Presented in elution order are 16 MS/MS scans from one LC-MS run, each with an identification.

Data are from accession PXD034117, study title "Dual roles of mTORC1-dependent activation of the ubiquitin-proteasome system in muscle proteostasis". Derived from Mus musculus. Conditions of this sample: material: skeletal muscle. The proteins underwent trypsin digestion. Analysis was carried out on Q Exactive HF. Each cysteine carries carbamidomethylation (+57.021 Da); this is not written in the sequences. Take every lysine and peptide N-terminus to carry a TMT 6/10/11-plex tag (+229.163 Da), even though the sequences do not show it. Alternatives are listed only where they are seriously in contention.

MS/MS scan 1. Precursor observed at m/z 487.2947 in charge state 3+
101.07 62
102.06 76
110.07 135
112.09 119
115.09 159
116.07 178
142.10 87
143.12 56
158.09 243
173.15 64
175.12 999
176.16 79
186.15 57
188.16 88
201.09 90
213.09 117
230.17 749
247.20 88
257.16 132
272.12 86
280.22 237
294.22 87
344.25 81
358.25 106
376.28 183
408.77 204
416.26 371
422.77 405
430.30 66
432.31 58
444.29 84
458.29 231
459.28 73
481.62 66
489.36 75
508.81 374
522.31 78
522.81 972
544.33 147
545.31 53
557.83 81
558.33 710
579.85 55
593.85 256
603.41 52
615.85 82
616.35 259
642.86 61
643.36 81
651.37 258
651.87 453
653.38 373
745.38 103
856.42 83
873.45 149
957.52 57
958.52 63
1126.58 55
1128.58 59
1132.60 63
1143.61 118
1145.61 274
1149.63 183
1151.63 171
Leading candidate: KQEAEAAVR
Confidence: secure, 99%
Mods: only the fixed ones
Bond coverage: 8 of 8
Matched peaks: 101.07: Imm-Q, 102.06: Imm-E, 112.09: Imm-R-NH3, 158.09: y1-NH3, 175.12: y1, 201.09: EA internal, 230.17: whole tag, 257.16: y2-NH3, 272.12: AEA internal, 294.22: b1^2, 358.25: b2^2, 416.26: y4, 422.77: b3^2, 458.29: b4^2, 481.62: prec-NH3^3, 522.81: b5^2, 545.31: y5, 558.33: b6^2, 593.85: b7^2, 616.35: y6, 745.38: y7, 856.42: y8-NH3, 873.45: y8

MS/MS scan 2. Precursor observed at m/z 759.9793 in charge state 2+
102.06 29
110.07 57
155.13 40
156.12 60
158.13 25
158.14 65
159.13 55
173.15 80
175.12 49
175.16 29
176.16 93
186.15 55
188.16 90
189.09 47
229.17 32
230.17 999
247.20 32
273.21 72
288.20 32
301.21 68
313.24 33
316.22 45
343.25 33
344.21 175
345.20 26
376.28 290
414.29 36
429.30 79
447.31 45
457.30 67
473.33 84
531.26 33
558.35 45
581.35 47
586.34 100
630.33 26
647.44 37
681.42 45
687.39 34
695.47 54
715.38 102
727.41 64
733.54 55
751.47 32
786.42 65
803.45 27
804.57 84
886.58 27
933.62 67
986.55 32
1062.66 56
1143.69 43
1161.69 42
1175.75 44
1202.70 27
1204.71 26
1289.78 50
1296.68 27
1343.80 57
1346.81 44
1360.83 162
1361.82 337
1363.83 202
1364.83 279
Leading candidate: NLEEAKK
Confidence: secure, 99%
Mods: only the fixed ones
Bond coverage: 6 of 6
Matched peaks: 102.06: Imm-E, 230.17: whole tag, 316.22: a1, 344.21: b1, 376.28: y1, 429.30: a2, 457.30: b2, 558.35: a3, 586.34: b3, 687.39: a4, 715.38: b4, 733.54: y2, 751.47: prec-NH3^2, 786.42: b5, 804.57: y3, 933.62: y4, 1062.66: y5, 1143.69: b6, 1175.75: y6

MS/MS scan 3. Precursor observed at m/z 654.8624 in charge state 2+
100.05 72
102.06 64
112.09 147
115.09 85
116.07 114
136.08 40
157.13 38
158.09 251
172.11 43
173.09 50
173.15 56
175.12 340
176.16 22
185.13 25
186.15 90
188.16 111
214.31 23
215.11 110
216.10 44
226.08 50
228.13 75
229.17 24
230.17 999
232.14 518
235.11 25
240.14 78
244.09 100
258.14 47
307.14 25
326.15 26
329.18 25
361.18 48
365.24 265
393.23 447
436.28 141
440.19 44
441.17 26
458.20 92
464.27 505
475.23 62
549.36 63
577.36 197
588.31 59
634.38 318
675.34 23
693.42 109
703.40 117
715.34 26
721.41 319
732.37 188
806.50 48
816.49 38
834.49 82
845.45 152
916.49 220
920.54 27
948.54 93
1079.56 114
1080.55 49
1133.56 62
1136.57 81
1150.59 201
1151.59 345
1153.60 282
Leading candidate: YAIGSLNEGR
Confidence: secure, 99%
Mods: only the fixed ones
Bond coverage: 9 of 9
Matched peaks: 102.06: Imm-E, 112.09: Imm-R-NH3, 136.08: Imm-Y, 157.13: AI-CO internal, 158.09: y1-NH3, 175.12: y1, 185.13: AI internal, 215.11: y2-NH3, 216.10: NE-CO internal, 226.08: NE-H2O internal, 228.13: LN internal, 230.17: whole tag, 232.14: y2, 240.14: IGS-H2O internal, 244.09: NE internal, 258.14: IGS internal, 329.18: AIGS internal, 361.18: y3, 365.24: a1, 393.23: b1, 436.28: a2, 458.20: y4-NH3, 464.27: b2, 475.23: y4, 549.36: a3, 577.36: b3, 588.31: y5, 634.38: b4, 675.34: y6, 693.42: a5, 703.40: b5-H2O, 715.34: y7-NH3, 721.41: b5, 732.37: y7, 806.50: a6, 816.49: b6-H2O, 834.49: b6, 845.45: y8, 916.49: y9, 920.54: a7, 948.54: b7

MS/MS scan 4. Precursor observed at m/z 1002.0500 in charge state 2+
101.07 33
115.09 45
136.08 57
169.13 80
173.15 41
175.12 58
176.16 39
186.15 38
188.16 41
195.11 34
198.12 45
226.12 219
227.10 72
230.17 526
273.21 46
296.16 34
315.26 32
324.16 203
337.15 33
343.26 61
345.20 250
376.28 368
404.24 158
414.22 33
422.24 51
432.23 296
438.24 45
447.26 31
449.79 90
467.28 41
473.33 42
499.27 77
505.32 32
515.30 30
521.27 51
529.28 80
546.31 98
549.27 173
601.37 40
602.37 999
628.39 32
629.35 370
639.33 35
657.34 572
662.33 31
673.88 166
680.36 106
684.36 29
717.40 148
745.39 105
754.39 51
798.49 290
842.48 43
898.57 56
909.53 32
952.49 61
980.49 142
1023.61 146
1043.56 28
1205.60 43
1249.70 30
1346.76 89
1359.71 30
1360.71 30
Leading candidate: DSPQPPEPQPVPEK
Confidence: secure, 99%
Mods: only the fixed ones
Bond coverage: 10 of 13
Matched peaks: 101.07: Imm-Q, 195.11: PP internal, 198.12: PQ-CO internal, 226.12: PQ internal, 227.10: PE internal, 230.17: whole tag, 324.16: PPE internal, 345.20: b1, 376.28: y1, 404.24: a2, 414.22: b2-H2O, 422.24: PQPV internal, 432.23: b2, 505.32: y2, 529.28: b3, 549.27: PQPPE internal, 602.37: y3, 629.35: a4, 639.33: b4-H2O, 657.34: b4, 673.88: y10^2, 754.39: b5, 798.49: y5, 909.53: y6-NH3, 952.49: a7, 980.49: b7, 1023.61: y7, 1205.60: b9, 1249.70: y9, 1346.76: y10

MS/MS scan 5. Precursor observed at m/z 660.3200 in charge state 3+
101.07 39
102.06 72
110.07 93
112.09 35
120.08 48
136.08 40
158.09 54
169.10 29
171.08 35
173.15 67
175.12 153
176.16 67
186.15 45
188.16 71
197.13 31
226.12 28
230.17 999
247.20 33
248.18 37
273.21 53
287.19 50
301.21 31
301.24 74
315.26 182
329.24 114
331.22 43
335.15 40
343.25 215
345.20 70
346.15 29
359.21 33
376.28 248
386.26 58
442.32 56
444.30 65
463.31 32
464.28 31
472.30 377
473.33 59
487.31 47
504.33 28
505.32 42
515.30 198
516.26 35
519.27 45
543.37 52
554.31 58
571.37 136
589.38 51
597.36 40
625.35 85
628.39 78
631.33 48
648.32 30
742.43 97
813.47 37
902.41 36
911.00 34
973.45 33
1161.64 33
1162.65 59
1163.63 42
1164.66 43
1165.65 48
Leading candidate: GVEINAEAGNM[+15.9949]EAICR
Confidence: probable, 90%
Mods: oxidation on M11
Bond coverage: 10 of 15
Matched peaks: 102.06: Imm-E, 112.09: Imm-R-NH3, 158.09: y1-NH3, 175.12: y1, 230.17: whole tag, 287.19: b1, 335.15: y2, 386.26: b2, 487.31: a3, 515.30: b3, 519.27: y4, 628.39: b4, 648.32: y5, 742.43: b5, 813.47: b6, 973.45: y9-CH4SO

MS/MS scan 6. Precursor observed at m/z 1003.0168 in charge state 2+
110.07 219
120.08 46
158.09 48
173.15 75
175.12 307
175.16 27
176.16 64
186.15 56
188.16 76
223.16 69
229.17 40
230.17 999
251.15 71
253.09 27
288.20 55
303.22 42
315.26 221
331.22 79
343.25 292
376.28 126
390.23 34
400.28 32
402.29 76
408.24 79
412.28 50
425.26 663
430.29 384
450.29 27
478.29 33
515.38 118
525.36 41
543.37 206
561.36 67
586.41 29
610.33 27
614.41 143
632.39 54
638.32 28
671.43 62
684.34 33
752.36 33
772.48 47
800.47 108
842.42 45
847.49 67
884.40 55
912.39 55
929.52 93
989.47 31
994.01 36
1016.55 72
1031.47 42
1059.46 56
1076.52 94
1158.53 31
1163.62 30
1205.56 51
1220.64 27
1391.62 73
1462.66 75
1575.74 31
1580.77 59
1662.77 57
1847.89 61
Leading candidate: TFCNCFVSQAGQK
Confidence: probable, 90%
Mods: only the fixed ones
Bond coverage: 10 of 12
Matched peaks: 120.08: Imm-F, 230.17: whole tag, 303.22: a1, 331.22: b1, 376.28: y1, 450.29: a2, 478.29: b2, 561.36: y3, 610.33: a3, 632.39: y4, 638.32: b3, 752.36: b4, 847.49: y6, 884.40: a5, 912.39: b5, 994.01: prec-H2O^2, 1031.47: a6, 1059.46: b6, 1158.53: b7

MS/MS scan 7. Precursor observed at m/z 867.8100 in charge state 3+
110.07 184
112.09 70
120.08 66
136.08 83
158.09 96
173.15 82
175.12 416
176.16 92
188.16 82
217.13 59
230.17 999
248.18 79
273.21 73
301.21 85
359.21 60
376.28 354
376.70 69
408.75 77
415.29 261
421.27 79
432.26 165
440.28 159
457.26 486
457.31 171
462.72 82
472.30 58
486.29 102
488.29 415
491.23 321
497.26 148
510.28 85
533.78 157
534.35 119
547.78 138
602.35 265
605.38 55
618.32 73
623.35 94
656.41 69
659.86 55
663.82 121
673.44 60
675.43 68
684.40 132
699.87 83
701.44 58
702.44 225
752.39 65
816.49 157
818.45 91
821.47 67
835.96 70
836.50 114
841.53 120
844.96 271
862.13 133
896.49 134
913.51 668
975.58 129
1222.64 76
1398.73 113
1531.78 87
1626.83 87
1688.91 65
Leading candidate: ARPFPDGLAEDIDKGEVSAR
Confidence: secure, 99%
Mods: only the fixed ones
Bond coverage: 10 of 19
Matched peaks: 112.09: Imm-R-NH3, 120.08: Imm-F, 158.09: y1-NH3, 175.12: y1, 230.17: whole tag, 273.21: a1, 301.21: b1, 415.29: KG internal, 432.26: y4, 440.28: b2-NH3, 457.26: b6^2, 457.31: b2, 488.29: y7^2, 602.35: y9^2, 618.32: y6, 659.86: y10^2, 673.44: a4, 684.40: b4-NH3, 699.87: b11^2, 701.44: b4, 835.96: y14-H2O^2, 844.96: y14^2, 862.13: prec-NH3^3, 896.49: b6-NH3, 913.51: b6, 975.58: y7, 1398.73: b11, 1626.83: b13, 1688.91: y14
Probable second peptide in the scan: NAAHEDGGIYSLTVENPAGTK (3+, m/z 868.12): 376.28: y1, 486.29: b3, 534.35: y3, 605.38: y4, 623.35: b4, 702.44: y5, 752.39: b5

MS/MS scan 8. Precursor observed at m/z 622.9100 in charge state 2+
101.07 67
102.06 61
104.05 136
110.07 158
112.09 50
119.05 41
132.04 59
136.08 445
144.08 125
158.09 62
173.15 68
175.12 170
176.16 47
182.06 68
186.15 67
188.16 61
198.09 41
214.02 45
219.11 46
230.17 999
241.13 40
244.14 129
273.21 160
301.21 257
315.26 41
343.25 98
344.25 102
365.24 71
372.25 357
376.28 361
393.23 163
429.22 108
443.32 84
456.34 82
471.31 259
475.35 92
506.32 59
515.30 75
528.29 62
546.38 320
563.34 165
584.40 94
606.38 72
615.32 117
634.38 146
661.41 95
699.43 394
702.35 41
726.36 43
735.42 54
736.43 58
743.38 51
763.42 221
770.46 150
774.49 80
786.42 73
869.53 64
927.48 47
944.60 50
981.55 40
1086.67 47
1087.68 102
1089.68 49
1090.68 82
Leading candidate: AAVLDAVK
Confidence: probable, 90%
Mods: only the fixed ones
Bond coverage: 7 of 7
Matched peaks: 230.17: whole tag, 273.21: a1, 301.21: b1, 344.25: a2, 372.25: b2, 376.28: y1, 443.32: a3, 471.31: b3, 475.35: y2, 546.38: y3, 584.40: b4, 661.41: y4, 699.43: b5, 770.46: b6, 774.49: y5, 869.53: b7, 944.60: y7

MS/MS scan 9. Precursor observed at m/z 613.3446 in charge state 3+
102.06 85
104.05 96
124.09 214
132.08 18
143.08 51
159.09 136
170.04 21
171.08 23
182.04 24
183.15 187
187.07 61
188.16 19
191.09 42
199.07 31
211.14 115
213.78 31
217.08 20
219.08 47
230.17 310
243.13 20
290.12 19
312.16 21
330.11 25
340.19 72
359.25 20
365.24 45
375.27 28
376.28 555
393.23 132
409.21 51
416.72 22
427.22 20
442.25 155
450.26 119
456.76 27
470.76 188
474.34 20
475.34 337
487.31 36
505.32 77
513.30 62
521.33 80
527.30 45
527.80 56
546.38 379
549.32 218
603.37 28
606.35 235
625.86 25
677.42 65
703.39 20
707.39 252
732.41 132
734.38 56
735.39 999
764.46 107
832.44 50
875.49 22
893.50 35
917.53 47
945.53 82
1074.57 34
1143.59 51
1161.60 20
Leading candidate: YGVGEPLESMAVK
Confidence: secure, 99%
Mods: only the fixed ones
Bond coverage: 12 of 12
Matched peaks: 102.06: Imm-E, 104.05: Imm-M, 183.15: PL-CO internal, 187.07: GE internal, 191.09: SM-CO internal, 199.07: ES-H2O internal, 211.14: PL internal, 217.08: ES internal, 219.08: SM internal, 230.17: whole tag, 243.13: LE internal, 290.12: SMA internal, 340.19: EPL internal, 359.25: y1-NH3, 365.24: a1, 376.28: y1, 393.23: b1, 427.22: PLES internal, 450.26: b2, 475.34: y2, 521.33: a3, 546.38: y3, 549.32: b3, 606.35: b4, 677.42: y4, 707.39: a5, 735.39: b5, 764.46: y5, 832.44: b6, 875.49: y6-H2O, 893.50: y6, 917.53: a7, 945.53: b7, 1074.57: b8, 1143.59: b9-H2O, 1161.60: b9

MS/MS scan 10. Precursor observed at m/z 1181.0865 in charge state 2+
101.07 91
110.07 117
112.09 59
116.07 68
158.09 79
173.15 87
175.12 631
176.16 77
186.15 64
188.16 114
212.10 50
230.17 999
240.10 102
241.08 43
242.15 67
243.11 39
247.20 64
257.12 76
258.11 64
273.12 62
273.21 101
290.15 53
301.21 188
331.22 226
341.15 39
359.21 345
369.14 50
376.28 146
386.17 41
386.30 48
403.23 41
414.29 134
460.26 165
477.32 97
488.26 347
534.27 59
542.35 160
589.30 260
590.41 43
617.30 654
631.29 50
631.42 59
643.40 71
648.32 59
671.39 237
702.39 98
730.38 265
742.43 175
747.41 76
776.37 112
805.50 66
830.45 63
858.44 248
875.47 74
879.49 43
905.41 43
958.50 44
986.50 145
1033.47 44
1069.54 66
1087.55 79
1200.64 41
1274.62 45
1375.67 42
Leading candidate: EEELQQTLQQEQNMLDR
Confidence: secure, 99%
Mods: only the fixed ones
Bond coverage: 16 of 16
Matched peaks: 101.07: Imm-Q, 112.09: Imm-R-NH3, 158.09: y1-NH3, 175.12: y1, 230.17: whole tag, 240.10: QE-H2O internal, 242.15: LQ internal, 243.11: QN internal, 257.12: QQ internal, 258.11: QE internal, 273.12: y2-NH3, 290.15: y2, 331.22: a1, 359.21: b1, 386.17: QQE internal, 403.23: y3, 460.26: a2, 488.26: b2, 534.27: y4, 589.30: a3, 617.30: b3, 631.29: y5-NH3, 648.32: y5, 702.39: a4, 730.38: b4, 776.37: y6, 830.45: a5, 858.44: b5, 905.41: y7, 958.50: a6, 986.50: b6, 1033.47: y8, 1069.54: b7-H2O, 1087.55: b7, 1200.64: b8, 1274.62: y10, 1375.67: y11

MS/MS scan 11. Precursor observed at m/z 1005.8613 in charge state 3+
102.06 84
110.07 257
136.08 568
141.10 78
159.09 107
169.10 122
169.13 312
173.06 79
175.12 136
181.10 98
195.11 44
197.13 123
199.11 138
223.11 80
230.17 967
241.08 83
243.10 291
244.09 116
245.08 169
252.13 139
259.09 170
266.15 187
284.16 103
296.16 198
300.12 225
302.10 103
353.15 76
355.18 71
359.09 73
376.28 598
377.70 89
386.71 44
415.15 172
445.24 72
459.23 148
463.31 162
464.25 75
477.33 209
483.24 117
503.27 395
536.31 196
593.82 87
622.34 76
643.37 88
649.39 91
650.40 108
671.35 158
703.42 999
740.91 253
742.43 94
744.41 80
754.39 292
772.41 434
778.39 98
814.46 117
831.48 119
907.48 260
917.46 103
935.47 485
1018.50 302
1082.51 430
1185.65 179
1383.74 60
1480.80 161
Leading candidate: GSEPATYM[+15.9949]PVSVAPPTPAWQPETK
Confidence: secure, 99%
Mods: oxidation on M8
Bond coverage: 11 of 23
Matched peaks: 102.06: Imm-E, 136.08: Imm-Y, 141.10: PA-CO internal, 159.09: Imm-W, 169.10: PA internal, 169.13: PV-CO internal, 181.10: PT-H2O internal, 195.11: PP internal, 197.13: PV internal, 199.11: PT internal, 230.17: whole tag, 266.15: APP internal, 284.16: PVS internal, 296.16: PPT internal, 355.18: PAW internal, 376.28: y1, 464.25: PPTPA internal, 477.33: y2, 483.24: PAWQ internal, 503.27: b3, 703.42: y4, 740.91: y11^2, 744.41: a6, 754.39: b6-H2O, 772.41: b6, 814.46: y5-NH3, 831.48: y5, 907.48: a7, 917.46: b7-H2O, 935.47: b7, 1018.50: b8-CH4SO, 1082.51: b8, 1185.65: y8, 1383.74: y10, 1480.80: y11

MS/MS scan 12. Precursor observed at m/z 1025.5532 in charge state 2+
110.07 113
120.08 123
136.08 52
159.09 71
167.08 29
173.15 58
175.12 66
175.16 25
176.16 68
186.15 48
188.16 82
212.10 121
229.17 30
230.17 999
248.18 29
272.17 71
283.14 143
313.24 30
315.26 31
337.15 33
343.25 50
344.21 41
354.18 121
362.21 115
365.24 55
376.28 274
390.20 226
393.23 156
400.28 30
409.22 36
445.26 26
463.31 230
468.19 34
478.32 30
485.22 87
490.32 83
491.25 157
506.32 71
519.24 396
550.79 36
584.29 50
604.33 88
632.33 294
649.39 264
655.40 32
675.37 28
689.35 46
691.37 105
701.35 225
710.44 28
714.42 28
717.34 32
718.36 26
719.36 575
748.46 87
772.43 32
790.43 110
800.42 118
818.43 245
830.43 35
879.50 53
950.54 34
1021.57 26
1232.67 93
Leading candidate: CELSVPNAAMVWSK
Confidence: secure, 99%
Mods: only the fixed ones
Bond coverage: 12 of 13
Matched peaks: 159.09: Imm-W, 212.10: PN internal, 230.17: whole tag, 283.14: PNA internal, 354.18: PNAA internal, 362.21: a1, 376.28: y1, 390.20: b1, 463.31: y2, 485.22: PNAAM internal, 491.25: a2, 519.24: b2, 584.29: PNAAMV internal, 604.33: a3, 632.33: b3, 649.39: y3, 691.37: a4, 701.35: b4-H2O, 719.36: b4, 748.46: y4, 790.43: a5, 800.42: b5-H2O, 818.43: b5, 879.50: y5, 950.54: y6, 1021.57: y7, 1232.67: y9

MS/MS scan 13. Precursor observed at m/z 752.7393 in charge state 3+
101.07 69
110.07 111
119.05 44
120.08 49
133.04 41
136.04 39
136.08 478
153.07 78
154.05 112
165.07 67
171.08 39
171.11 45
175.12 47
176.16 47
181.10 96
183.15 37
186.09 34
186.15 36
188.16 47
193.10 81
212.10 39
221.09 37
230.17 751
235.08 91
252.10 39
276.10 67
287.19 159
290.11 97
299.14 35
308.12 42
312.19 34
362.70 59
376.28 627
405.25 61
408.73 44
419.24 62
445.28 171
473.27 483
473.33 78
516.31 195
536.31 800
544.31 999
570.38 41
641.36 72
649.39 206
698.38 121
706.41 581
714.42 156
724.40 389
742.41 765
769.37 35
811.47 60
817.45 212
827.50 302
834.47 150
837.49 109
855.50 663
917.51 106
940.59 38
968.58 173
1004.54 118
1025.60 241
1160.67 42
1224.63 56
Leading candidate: GWAPTLIGYSM[+15.9949]QGLCK
Confidence: secure, 99%
Mods: oxidation on M11
Bond coverage: 13 of 15
Matched peaks: 101.07: Imm-Q, 133.04: Imm-C(cam), 136.08: Imm-Y, 171.11: IG internal, 186.09: QG internal, 193.10: GY-CO internal, 221.09: GY internal, 230.17: whole tag, 235.08: SM[+15.9949] internal, 276.10: M[+15.9949]Q internal, 287.19: b1, 290.11: GYS-H2O internal, 308.12: GYS internal, 312.19: PTL internal, 376.28: y1, 445.28: a2, 473.27: b2, 516.31: a3, 536.31: y2, 544.31: b3, 641.36: b4, 649.39: y3, 706.41: y4, 714.42: a5, 724.40: b5-H2O, 742.41: b5, 817.45: y5-NH3, 827.50: a6, 834.47: y5, 837.49: b6-H2O, 855.50: b6, 917.51: y6-CH4SO, 940.59: a7, 968.58: b7, 1004.54: y7-CH4SO, 1025.60: b8, 1224.63: y9-CH4SO

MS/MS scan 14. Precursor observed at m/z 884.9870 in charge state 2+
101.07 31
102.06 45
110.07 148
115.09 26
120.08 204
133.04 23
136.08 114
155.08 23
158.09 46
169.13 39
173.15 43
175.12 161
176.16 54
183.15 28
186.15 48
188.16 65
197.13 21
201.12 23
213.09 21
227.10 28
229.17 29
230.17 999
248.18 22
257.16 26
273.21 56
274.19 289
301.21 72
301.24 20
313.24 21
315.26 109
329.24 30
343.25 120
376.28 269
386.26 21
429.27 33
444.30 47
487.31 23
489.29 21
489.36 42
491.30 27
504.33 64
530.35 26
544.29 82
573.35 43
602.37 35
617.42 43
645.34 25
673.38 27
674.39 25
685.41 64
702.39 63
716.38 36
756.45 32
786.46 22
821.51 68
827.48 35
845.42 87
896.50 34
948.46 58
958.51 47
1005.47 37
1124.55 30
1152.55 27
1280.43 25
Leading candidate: ITEEMDGFLQK
Confidence: secure, 99%
Mods: only the fixed ones
Bond coverage: 9 of 10
Matched peaks: 101.07: Imm-Q, 102.06: Imm-E, 120.08: Imm-F, 230.17: whole tag, 315.26: a1, 343.25: b1, 376.28: y1, 444.30: b2, 487.31: y2-NH3, 504.33: y2, 573.35: b3, 617.42: y3, 674.39: a4, 702.39: b4, 821.51: y5, 948.46: b6, 1005.47: b7, 1124.55: a8, 1152.55: b8
Probable second peptide in the scan: AQDTAELFFEDVR (2+, m/z 885.45): 175.12: y1, 274.19: y2, 429.27: b2, 544.29: b3, 645.34: b4, 716.38: b5, 845.42: b6, 958.51: b7

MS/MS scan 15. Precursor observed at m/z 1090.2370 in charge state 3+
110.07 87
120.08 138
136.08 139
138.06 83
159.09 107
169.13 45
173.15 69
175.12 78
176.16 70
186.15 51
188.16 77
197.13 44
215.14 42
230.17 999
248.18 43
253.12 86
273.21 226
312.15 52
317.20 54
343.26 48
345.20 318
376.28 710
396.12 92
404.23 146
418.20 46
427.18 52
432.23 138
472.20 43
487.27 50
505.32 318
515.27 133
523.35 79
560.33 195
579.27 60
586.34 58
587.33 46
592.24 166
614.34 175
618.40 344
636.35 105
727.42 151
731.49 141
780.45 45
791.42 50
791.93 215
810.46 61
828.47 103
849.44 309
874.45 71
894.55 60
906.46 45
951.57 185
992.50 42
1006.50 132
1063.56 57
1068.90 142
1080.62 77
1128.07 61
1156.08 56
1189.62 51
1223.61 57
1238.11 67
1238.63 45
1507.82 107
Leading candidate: DSM[+15.9949]VLTWTRPVDDGGAEIEGYILEK
Confidence: secure, 99%
Mods: oxidation on M3
Bond coverage: 12 of 24
Matched peaks: 136.08: Imm-Y, 159.09: Imm-W, 230.17: whole tag, 312.15: PVD internal, 317.20: a1, 345.20: b1, 376.28: y1, 404.23: a2, 427.18: PVDD internal, 432.23: b2, 505.32: y2, 515.27: b3-CH4SO, 579.27: b3, 614.34: b4-CH4SO, 618.40: y3, 727.42: b5-CH4SO, 731.49: y4, 791.42: b5, 828.47: b6-CH4SO, 874.45: b6-H2O, 894.55: y5, 951.57: y6, 1068.90: prec-CH4SO^3, 1080.62: y7, 1507.82: y12

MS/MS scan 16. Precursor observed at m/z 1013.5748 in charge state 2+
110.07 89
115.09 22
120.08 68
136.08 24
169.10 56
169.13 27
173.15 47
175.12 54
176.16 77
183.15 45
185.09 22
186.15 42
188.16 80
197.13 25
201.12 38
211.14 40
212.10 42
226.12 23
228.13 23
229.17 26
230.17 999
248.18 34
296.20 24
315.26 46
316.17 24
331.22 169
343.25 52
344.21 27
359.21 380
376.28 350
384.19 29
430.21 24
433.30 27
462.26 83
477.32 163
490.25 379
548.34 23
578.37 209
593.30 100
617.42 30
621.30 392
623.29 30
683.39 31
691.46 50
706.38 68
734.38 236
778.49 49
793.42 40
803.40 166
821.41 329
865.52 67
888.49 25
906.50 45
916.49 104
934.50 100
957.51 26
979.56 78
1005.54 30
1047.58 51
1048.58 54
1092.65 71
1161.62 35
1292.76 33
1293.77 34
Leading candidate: EMMLSIINSSITTK
Confidence: secure, 99%
Mods: only the fixed ones
Bond coverage: 13 of 13
Matched peaks: 201.12: LS internal, 228.13: IN internal, 230.17: whole tag, 331.22: a1, 359.21: b1, 376.28: y1, 462.26: a2, 477.32: y2, 490.25: b2, 578.37: y3, 593.30: a3, 621.30: b3, 691.46: y4, 706.38: a4, 734.38: b4, 778.49: y5, 793.42: a5, 803.40: b5-H2O, 821.41: b5, 865.52: y6, 906.50: a6, 916.49: b6-H2O, 934.50: b6, 979.56: y7, 1047.58: b7, 1048.58: b7 13C, 1092.65: y8, 1161.62: b8, 1292.76: y10, 1293.77: y10 13C